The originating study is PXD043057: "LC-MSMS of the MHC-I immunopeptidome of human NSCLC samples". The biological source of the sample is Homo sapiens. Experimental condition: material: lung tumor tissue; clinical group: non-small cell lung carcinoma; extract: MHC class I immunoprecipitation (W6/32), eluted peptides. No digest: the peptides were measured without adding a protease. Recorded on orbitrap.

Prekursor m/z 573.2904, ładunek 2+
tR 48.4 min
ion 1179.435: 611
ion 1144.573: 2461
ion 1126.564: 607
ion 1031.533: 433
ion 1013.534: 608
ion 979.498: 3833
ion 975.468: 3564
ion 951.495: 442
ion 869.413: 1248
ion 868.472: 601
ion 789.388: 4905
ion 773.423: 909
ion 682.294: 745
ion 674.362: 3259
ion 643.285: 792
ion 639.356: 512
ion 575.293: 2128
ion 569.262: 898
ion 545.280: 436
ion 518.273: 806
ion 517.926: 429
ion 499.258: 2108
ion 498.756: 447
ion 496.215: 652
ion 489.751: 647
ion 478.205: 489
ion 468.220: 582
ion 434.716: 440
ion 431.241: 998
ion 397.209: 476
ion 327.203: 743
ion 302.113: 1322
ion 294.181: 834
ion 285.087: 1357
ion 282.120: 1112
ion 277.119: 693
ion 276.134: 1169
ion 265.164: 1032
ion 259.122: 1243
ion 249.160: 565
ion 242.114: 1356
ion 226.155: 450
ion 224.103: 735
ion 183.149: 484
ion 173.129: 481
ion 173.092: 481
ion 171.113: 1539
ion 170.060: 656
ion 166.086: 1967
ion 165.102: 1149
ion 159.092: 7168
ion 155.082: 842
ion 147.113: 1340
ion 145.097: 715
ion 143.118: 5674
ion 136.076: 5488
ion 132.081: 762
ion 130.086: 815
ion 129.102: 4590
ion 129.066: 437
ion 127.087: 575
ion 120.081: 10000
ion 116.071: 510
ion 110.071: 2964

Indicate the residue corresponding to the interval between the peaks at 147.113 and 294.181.
The step is 147.068; phenylalanine (F) has residue mass 147.068 and matches it.

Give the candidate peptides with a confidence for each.
AVWDVGSHFK (very high, 99%)

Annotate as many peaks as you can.
110.071 imm. H, 120.081 imm. F, 129.102 y1-H2O, 130.086 y1-NH3, 143.118 a2, 147.113 y1, 159.092 imm. W, 171.113 b2, 282.120 int(GSH), 294.181 y2, 302.113 int(WD), 431.241 y3, 518.273 y4, 575.293 y5, 674.362 y6, 789.388 y7, 975.468 y8

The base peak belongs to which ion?
The identity of the m/z 120.081 peak is imm. F: the immonium ion of phenylalanine.

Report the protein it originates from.
ADP-ribosylation factor-like protein 17 (ARL17A, Q8IVW1), residues 64 to 73.